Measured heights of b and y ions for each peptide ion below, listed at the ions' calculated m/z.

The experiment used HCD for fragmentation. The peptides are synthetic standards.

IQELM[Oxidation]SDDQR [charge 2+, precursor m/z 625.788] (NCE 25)
{"mz": 175.119, "int": 4} y1+
{"mz": 242.150, "int": 83} b2+
{"mz": 303.178, "int": 36} y2+
{"mz": 371.193, "int": 42} b3+
{"mz": 384.153, "int": 2} y6++
{"mz": 418.204, "int": 7} y3+
{"mz": 440.695, "int": 4} y7++
{"mz": 484.277, "int": 10} b4+
{"mz": 505.216, "int": 3} y8++
{"mz": 533.231, "int": 7} y4+
{"mz": 569.246, "int": 31} y9++
{"mz": 620.263, "int": 36} y5+
{"mz": 631.312, "int": 7} b5+
{"mz": 767.299, "int": 37} y6+
{"mz": 833.371, "int": 2} b7+
{"mz": 880.383, "int": 36} y7+
{"mz": 948.398, "int": 5} b8+
{"mz": 1009.425, "int": 100} y8+
{"mz": 1137.484, "int": 4} y9+

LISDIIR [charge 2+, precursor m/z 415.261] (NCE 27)
{"mz": 175.119, "int": 4} y1+
{"mz": 227.175, "int": 12} b2+
{"mz": 288.203, "int": 2} y2+
{"mz": 401.287, "int": 12} y3+
{"mz": 429.234, "int": 1} b4+
{"mz": 516.314, "int": 4} y4+
{"mz": 603.346, "int": 100} y5+
{"mz": 716.430, "int": 12} y6+

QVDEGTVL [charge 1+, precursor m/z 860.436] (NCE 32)
{"mz": 228.134, "int": 100} b2+
{"mz": 231.170, "int": 42} y2+
{"mz": 343.161, "int": 78} b3+
{"mz": 472.204, "int": 58} b4+
{"mz": 529.225, "int": 22} b5+
{"mz": 630.273, "int": 66} b6+
{"mz": 729.341, "int": 47} b7+

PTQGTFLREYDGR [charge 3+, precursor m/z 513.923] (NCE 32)
{"mz": 175.119, "int": 2} y1+
{"mz": 199.108, "int": 10} b2+
{"mz": 232.140, "int": 52} y2+
{"mz": 347.167, "int": 1} y3+
{"mz": 398.191, "int": 2} y6++
{"mz": 454.733, "int": 2} y7++
{"mz": 510.231, "int": 3} y4+
{"mz": 528.267, "int": 3} y8++
{"mz": 578.791, "int": 4} y9++
{"mz": 607.302, "int": 36} y10++
{"mz": 639.273, "int": 3} y5+
{"mz": 654.815, "int": 2} b11++
{"mz": 671.331, "int": 68} y11++
{"mz": 721.855, "int": 100} y12++

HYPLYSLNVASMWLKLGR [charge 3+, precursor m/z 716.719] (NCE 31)
{"mz": 175.119, "int": 4} y1+
{"mz": 232.140, "int": 9} y2+
{"mz": 301.130, "int": 100} b2+
{"mz": 345.224, "int": 11} y3+
{"mz": 386.745, "int": 5} y6++
{"mz": 437.727, "int": 1} b7++
{"mz": 452.265, "int": 3} y7++
{"mz": 473.319, "int": 14} y4+
{"mz": 494.748, "int": 4} b8++
{"mz": 495.781, "int": 5} y8++
{"mz": 511.266, "int": 5} b4+
{"mz": 531.300, "int": 5} y9++
{"mz": 544.282, "int": 6} b9++
{"mz": 586.404, "int": 13} y5+
{"mz": 637.856, "int": 2} y11++
{"mz": 674.330, "int": 6} b5+
{"mz": 694.398, "int": 3} y12++
{"mz": 737.914, "int": 6} y13++
{"mz": 761.362, "int": 8} b6+
{"mz": 772.483, "int": 18} y6+
{"mz": 819.445, "int": 15} y14++
{"mz": 874.446, "int": 7} b7+
{"mz": 875.987, "int": 4} y15++
{"mz": 903.523, "int": 10} y7+
{"mz": 924.514, "int": 59} y16++
{"mz": 988.489, "int": 15} b8+
{"mz": 990.555, "int": 29} y8+
{"mz": 1006.045, "int": 7} y17++
{"mz": 1061.592, "int": 37} y9+
{"mz": 1087.557, "int": 2} b9+
{"mz": 1160.661, "int": 10} y10+
{"mz": 1274.704, "int": 12} y11+
{"mz": 1474.820, "int": 5} y13+

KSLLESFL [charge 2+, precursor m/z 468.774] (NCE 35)
{"mz": 132.102, "int": 100} y1+
{"mz": 216.134, "int": 4} b2+
{"mz": 279.170, "int": 31} y2+
{"mz": 329.218, "int": 8} b3+
{"mz": 329.692, "int": 1} b6++
{"mz": 366.202, "int": 2} y3+
{"mz": 442.302, "int": 13} b4+
{"mz": 571.345, "int": 16} b5+
{"mz": 658.377, "int": 33} b6+
{"mz": 805.445, "int": 18} b7+

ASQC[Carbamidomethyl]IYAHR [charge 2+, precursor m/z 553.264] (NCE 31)
{"mz": 159.076, "int": 12} b2+
{"mz": 175.119, "int": 28} y1+
{"mz": 273.643, "int": 1} y4++
{"mz": 287.135, "int": 7} b3+
{"mz": 312.178, "int": 23} y2+
{"mz": 383.215, "int": 44} y3+
{"mz": 410.200, "int": 10} y6++
{"mz": 447.166, "int": 14} b4+
{"mz": 466.208, "int": 12} b8++
{"mz": 474.229, "int": 11} y7++
{"mz": 517.745, "int": 28} y8++
{"mz": 546.278, "int": 94} y4+
{"mz": 560.250, "int": 3} b5+
{"mz": 659.362, "int": 57} y5+
{"mz": 723.313, "int": 1} b6+
{"mz": 819.393, "int": 100} y6+
{"mz": 931.409, "int": 6} b8+
{"mz": 947.452, "int": 20} y7+
{"mz": 1034.484, "int": 3} y8+

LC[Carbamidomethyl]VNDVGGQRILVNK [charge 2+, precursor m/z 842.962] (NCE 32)
{"mz": 147.113, "int": 15} y1+
{"mz": 261.156, "int": 55} y2+
{"mz": 274.122, "int": 100} b2+
{"mz": 360.224, "int": 22} y3+
{"mz": 373.190, "int": 16} b3+
{"mz": 473.308, "int": 9} y4+
{"mz": 487.233, "int": 5} b4+
{"mz": 492.801, "int": 1} y9++
{"mz": 542.335, "int": 6} y10++
{"mz": 550.269, "int": 10} b10++
{"mz": 586.392, "int": 3} y5+
{"mz": 599.849, "int": 2} y11++
{"mz": 602.260, "int": 18} b5+
{"mz": 606.811, "int": 6} b11++
{"mz": 656.870, "int": 7} y12++
{"mz": 663.353, "int": 2} b12++
{"mz": 701.329, "int": 2} b6+
{"mz": 706.404, "int": 15} y13++
{"mz": 742.493, "int": 7} y6+
{"mz": 758.350, "int": 2} b7+
{"mz": 769.909, "int": 2} b14++
{"mz": 786.420, "int": 13} y14++
{"mz": 870.552, "int": 4} y7+
{"mz": 927.573, "int": 14} y8+
{"mz": 984.595, "int": 81} y9+
{"mz": 1083.663, "int": 39} y10+
{"mz": 1099.531, "int": 9} b10+
{"mz": 1198.690, "int": 21} y11+
{"mz": 1212.615, "int": 8} b11+
{"mz": 1312.733, "int": 46} y12+
{"mz": 1325.699, "int": 15} b12+
{"mz": 1411.802, "int": 31} y13+
{"mz": 1424.768, "int": 18} b13+
{"mz": 1538.811, "int": 5} b14+

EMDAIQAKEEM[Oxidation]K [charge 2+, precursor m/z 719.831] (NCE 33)
{"mz": 147.113, "int": 48} y1+
{"mz": 261.090, "int": 27} b2+
{"mz": 294.148, "int": 65} y2+
{"mz": 376.117, "int": 63} b3+
{"mz": 423.191, "int": 11} y3+
{"mz": 440.216, "int": 16} y7++
{"mz": 447.154, "int": 86} b4+
{"mz": 496.758, "int": 24} y8++
{"mz": 532.276, "int": 57} y9++
{"mz": 552.233, "int": 38} y4+
{"mz": 560.238, "int": 14} b5+
{"mz": 589.790, "int": 63} y10++
{"mz": 655.310, "int": 43} y11++
{"mz": 680.328, "int": 48} y5+
{"mz": 751.365, "int": 97} y6+
{"mz": 879.424, "int": 100} y7+
{"mz": 992.508, "int": 65} y8+
{"mz": 1016.472, "int": 13} b9+
{"mz": 1063.545, "int": 14} y9+
{"mz": 1145.514, "int": 21} b10+
{"mz": 1178.572, "int": 44} y10+
{"mz": 1309.613, "int": 13} y11+

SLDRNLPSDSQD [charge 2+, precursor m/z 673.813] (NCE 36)
{"mz": 134.045, "int": 8} y1+
{"mz": 201.123, "int": 6} b2+
{"mz": 262.103, "int": 11} y2+
{"mz": 316.150, "int": 2} b3+
{"mz": 349.135, "int": 4} y3+
{"mz": 350.193, "int": 2} b6++
{"mz": 398.719, "int": 3} b7++
{"mz": 472.251, "int": 17} b4+
{"mz": 499.749, "int": 1} b9++
{"mz": 543.265, "int": 1} b10++
{"mz": 586.294, "int": 54} b5+
{"mz": 648.247, "int": 22} y6+
{"mz": 699.378, "int": 100} b6+
{"mz": 796.431, "int": 3} b7+
{"mz": 883.463, "int": 14} b8+
{"mz": 998.490, "int": 67} b9+
{"mz": 1031.475, "int": 2} y9+
{"mz": 1085.522, "int": 11} b10+
{"mz": 1146.502, "int": 4} y10+

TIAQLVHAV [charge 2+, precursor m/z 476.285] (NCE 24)
{"mz": 215.139, "int": 35} b2+
{"mz": 286.176, "int": 5} b3+
{"mz": 326.182, "int": 12} y3+
{"mz": 369.219, "int": 4} y7++
{"mz": 414.235, "int": 2} b4+
{"mz": 417.745, "int": 1} b8++
{"mz": 425.251, "int": 7} y4+
{"mz": 425.761, "int": 2} y8++
{"mz": 527.319, "int": 1} b5+
{"mz": 538.335, "int": 10} y5+
{"mz": 666.393, "int": 11} y6+
{"mz": 737.430, "int": 100} y7+
{"mz": 850.515, "int": 1} y8+